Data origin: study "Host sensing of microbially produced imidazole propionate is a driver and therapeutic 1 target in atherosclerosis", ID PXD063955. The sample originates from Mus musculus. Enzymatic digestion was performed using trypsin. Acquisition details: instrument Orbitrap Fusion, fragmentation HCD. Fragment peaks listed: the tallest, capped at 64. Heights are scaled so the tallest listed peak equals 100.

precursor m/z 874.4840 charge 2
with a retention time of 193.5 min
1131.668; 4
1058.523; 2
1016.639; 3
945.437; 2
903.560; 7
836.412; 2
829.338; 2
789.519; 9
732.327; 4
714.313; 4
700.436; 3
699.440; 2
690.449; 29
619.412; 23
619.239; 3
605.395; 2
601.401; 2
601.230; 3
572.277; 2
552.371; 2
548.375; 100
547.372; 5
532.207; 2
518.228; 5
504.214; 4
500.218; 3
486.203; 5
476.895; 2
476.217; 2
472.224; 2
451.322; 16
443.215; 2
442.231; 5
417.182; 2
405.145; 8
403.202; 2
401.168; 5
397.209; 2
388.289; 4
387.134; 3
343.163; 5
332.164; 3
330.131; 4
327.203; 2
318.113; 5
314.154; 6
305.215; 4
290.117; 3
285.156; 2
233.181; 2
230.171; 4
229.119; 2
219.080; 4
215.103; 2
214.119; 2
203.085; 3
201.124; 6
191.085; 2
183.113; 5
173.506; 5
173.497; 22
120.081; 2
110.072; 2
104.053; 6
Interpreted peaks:
ion	m/z
imm. M	104.053
b2-H2O	183.113
internal-SM-CO	191.085
b2	201.124
internal-MA	203.085
internal-NV	214.119
internal-DV	215.103
internal-SM	219.080
internal-DL	229.119
internal-NVA	285.156
internal-SMA	290.117
whole tag	305.215
b3-H2O	314.154
internal-MAD	318.113
internal-LNV	327.203
internal-DVD	330.131
b3	332.164
internal-DLN	343.163
internal-ADVD	401.168
b4	403.202
internal-SMAD	405.145
internal-MADV	417.182
internal-VDLN	442.231
internal-DVDL	443.215
y1	451.322
b5-H2O	500.218
b5	518.228
y2	548.375
y3-H2O	601.401
y3	619.412
y4	690.449
b7-H2O	714.313
b7	732.327
y5	789.519
y6	903.560
y7	1016.639
b10	1058.523
y8	1131.668
Best match: ISMADVDLNVAAPK(+304.21), probability 0.99
Precursor error: +1.4 ppm; Matched intensity: 77%; Protein: AHNAK nucleoprotein (Ahnak, E9Q616); Protein positions: 575-588; Organism: Mus musculus; Neutral mass: 1746.953 Da